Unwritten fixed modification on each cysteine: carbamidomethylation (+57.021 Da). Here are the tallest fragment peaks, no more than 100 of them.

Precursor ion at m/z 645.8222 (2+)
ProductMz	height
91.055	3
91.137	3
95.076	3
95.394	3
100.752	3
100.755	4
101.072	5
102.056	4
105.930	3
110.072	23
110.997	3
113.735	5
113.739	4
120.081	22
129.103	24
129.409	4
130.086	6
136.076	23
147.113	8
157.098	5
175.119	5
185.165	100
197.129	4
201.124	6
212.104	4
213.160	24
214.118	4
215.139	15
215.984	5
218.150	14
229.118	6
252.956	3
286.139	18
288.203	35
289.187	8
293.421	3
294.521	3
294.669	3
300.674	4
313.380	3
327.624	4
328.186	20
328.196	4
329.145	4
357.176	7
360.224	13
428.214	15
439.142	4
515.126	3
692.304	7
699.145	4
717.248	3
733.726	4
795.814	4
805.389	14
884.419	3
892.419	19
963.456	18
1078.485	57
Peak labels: 102.06: immonium E, 175.12: y1, 185.17: a2, 201.12: SL internal, 213.16: b2, 229.12: ID internal, 288.20: y2, 328.19: b3, 692.30: y5, 805.39: y6, 892.42: y7, 963.46: y8, 1078.49: y9
Hits:
* VIDASLCEDLR: confident
Formula: C53H91N15O20S | Precursor error: +1.0 ppm | Share of listed intensity explained: 49% | Bond coverage: 7 of 10 | Cleavage: one end was not made by the enzyme

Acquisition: The peptides come from proteins digested with trypsin. Acquisition was done on Q Exactive.